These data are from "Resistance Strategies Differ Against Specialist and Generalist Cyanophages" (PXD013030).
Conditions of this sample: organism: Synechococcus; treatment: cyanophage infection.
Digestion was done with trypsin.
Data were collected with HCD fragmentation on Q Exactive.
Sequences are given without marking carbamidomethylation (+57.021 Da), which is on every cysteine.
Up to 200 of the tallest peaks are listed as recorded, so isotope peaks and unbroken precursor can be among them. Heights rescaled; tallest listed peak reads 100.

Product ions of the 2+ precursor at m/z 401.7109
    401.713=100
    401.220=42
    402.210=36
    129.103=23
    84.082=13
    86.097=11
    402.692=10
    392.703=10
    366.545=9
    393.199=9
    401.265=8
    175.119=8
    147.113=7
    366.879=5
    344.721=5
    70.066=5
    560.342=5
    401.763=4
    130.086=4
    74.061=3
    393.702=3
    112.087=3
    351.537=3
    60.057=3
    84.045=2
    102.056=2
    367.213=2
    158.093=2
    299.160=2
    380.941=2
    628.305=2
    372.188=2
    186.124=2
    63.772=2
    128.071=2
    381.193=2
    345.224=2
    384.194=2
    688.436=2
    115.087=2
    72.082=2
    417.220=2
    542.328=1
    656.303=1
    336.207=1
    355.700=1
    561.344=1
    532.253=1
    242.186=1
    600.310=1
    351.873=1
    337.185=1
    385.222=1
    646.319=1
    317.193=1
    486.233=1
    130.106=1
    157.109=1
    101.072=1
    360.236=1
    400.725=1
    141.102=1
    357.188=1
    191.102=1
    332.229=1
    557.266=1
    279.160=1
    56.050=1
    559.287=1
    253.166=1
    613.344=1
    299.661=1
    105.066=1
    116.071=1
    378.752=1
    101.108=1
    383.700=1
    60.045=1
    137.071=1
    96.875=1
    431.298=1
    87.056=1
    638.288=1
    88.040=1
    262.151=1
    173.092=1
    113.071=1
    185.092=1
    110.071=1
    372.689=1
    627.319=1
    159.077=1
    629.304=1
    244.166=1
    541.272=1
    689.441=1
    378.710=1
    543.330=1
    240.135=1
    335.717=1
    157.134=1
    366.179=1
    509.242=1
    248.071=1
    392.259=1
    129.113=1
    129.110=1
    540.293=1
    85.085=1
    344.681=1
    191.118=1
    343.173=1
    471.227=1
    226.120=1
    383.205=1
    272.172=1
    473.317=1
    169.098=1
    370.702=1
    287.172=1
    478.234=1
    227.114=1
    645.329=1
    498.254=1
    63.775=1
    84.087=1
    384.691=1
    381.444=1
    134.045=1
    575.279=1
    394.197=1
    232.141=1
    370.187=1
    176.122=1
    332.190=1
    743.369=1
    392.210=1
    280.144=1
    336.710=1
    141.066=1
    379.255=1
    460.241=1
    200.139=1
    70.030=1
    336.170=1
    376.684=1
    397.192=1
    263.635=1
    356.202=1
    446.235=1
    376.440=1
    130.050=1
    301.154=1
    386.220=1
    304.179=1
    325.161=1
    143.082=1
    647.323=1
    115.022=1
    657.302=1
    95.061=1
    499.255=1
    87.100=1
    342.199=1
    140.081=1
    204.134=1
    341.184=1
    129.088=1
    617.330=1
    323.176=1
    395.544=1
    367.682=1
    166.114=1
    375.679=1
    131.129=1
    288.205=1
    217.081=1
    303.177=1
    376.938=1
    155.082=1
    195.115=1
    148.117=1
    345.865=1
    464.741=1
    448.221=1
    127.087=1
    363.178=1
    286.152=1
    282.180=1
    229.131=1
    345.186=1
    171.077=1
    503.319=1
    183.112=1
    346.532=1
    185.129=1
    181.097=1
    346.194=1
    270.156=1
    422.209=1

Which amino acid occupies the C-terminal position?
R, arginine.

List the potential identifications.
RAEEAAR
Confidence: 98%

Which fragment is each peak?
175.12 y1, 317.19 y3, 446.24 y4, 575.28 y5, 646.32 y6, 357.19 b3, 486.23 b4, 557.27 b5, 628.31 b6, 157.11 y1-H2O, 158.09 y1-NH3, 229.13 y2-NH3, 129.11 a1, 600.31 a6, 392.70 p-H2O²⁺, 393.20 p-NH3²⁺, 401.71 p²⁺, 84.05 imm(E-H2O), 102.06 imm(E), 112.09 imm(R-NH3), 176.12 y1+i, 393.70 p-NH3²⁺+i, 402.21 p²⁺+i, 629.30 b6+i, 647.32 y6+i

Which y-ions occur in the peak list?
y1, y3, y4, y5 and y6.